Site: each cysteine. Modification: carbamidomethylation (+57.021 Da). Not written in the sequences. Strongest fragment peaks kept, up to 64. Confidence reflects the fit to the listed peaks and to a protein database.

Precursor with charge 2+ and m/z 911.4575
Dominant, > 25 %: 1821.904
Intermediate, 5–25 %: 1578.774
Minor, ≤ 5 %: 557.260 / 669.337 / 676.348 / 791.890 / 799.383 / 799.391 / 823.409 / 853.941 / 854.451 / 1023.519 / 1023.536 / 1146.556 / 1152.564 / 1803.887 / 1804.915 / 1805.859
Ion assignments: {"y6": 676.348, "y7 +F": 823.409, "y9 +IS": 1023.519, "y10 +E": 1152.564, "y14": 1578.774, "y15²⁺ +K": 853.941, "b5": 557.260, "b7 +LE": 799.383, "b10 +ISF": 1146.556, "p": 1821.904}
Top candidate: DKPESLEISFPFNGNK [good]
Theoretical neutral mass: 1820.8945 Da | Cleavages seen: 7 of 15 | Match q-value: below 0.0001 | Source protein: T9SS C-terminal target domain-containing protein (D1632_11810, A0A3M7L6U2) | Protein positions: 80-95 | Species: Chryseobacterium nematophagum | Precursor neutral mass: 1820.900 Da | Residues the ladder does not order: P3-S5, I8-S9, P11-K16

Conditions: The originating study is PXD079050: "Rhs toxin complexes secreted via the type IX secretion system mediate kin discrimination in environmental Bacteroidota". The analysed material came from Chryseobacterium nematophagum. Conditions of this sample: material: culture supernatant (secreted proteins); genotype: wild type; time: overnight culture; extract: TCA precipitation. Cleavage enzyme: trypsin. Measurements were performed with timsTOF HT as the instrument.